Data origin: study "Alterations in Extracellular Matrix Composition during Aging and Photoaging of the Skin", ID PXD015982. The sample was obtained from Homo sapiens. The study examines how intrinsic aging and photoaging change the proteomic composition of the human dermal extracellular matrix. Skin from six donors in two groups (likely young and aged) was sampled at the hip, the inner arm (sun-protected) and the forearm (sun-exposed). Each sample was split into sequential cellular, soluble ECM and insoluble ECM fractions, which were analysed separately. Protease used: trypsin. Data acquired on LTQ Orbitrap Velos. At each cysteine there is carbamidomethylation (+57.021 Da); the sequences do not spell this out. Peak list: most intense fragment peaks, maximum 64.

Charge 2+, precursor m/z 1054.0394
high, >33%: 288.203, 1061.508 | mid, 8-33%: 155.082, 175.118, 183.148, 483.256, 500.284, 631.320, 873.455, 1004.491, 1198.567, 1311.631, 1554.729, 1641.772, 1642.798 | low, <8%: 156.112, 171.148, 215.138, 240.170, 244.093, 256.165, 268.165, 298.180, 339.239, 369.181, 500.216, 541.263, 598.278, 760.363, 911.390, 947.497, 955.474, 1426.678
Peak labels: y1 +R 175.118 | y2 +L 288.203 | y4 +PD 500.284 | y5 +M 631.320 | y6 +E 760.363 | y7 +L 873.455 | y8 +M 1004.491 | y9 +G 1061.508 | y10 +H 1198.567 | y11 +L 1311.631 | y12 +D 1426.678 | y14 +GA 1554.729 | y15 +S 1641.772 | b3 +VVG 256.165 | y4-NH3 483.256 | a2 171.148 | internal GP 155.082 | internal GAD 244.093 | internal GPI 268.165 | internal PISGAD 541.263
Assignment: VVGPISGADLHGMLEMPDLR - 99%
Mods: none
Molecular formula: C91H151N25O28S2
Monoisotopic mass: 2106.0602 Da
Explained intensity: 85%
Backbone bonds with an ion: 14 of 19
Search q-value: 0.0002
Protein match: Desmoglein-1 (DSG1, Q02413)
Location: 868-887
Residues whose order the peaks leave open: V1-G3, P4-I5, G7-A8, P17-D18